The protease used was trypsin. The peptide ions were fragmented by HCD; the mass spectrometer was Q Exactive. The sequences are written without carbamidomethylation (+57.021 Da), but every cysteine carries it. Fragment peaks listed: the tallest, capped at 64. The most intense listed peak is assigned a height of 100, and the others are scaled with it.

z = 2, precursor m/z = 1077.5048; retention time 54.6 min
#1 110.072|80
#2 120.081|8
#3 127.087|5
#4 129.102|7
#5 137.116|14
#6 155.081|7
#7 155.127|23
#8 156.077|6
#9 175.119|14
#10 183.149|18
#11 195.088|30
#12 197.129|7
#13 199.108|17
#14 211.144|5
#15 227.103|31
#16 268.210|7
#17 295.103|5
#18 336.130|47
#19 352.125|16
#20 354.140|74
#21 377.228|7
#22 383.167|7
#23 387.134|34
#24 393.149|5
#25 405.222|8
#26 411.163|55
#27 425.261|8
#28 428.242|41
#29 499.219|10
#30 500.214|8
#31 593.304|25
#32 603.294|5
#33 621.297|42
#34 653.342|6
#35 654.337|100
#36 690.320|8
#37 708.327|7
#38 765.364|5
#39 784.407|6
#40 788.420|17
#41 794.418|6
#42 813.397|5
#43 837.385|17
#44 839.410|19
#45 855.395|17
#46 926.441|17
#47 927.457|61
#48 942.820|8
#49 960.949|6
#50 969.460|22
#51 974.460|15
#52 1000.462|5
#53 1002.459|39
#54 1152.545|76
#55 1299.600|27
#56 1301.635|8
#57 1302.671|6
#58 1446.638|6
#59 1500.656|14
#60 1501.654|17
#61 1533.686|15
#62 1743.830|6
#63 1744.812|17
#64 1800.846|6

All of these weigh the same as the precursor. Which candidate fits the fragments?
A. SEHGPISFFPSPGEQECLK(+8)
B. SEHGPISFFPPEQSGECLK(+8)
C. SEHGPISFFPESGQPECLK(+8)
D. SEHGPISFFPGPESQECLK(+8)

Candidate C. A count of matched b and y ions gives 16 for A, 16 for B, 20 for C and 16 for D.

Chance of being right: 99%
Peak identities:
m/z 110.07: H immonium
m/z 120.08: F immonium
m/z 127.09: internal GP-CO
m/z 137.12: y1-H2O
m/z 155.08: internal GP
m/z 155.13: y1
m/z 183.15: internal PI-CO
m/z 195.09: internal HG
m/z 199.11: internal PE-CO
m/z 211.14: internal PI
m/z 227.10: internal PE
m/z 268.21: y2
m/z 336.13: b3-H2O
m/z 354.14: b3
m/z 383.17: a4
m/z 387.13: internal PEC
m/z 393.15: b4-H2O
m/z 405.22: internal HGPI
m/z 411.16: b4
m/z 428.24: y3
m/z 500.21: internal PECL
m/z 593.30: a6
m/z 603.29: b6-H2O
m/z 621.30: b6
m/z 654.34: y5
m/z 690.32: b7-H2O
m/z 708.33: b7
m/z 765.36: y6-NH3
m/z 837.39: b8-H2O
m/z 839.41: y7
m/z 855.40: b8
m/z 926.44: y8
m/z 960.95: y17-NH3(2+)
m/z 969.46: y17(2+)
m/z 1000.46: b18(2+)
m/z 1002.46: b9
m/z 1152.55: y10
m/z 1299.60: y11
m/z 1500.66: b14
m/z 1501.65: b14+i
m/z 1533.69: y13
m/z 1743.83: y15
m/z 1800.85: y16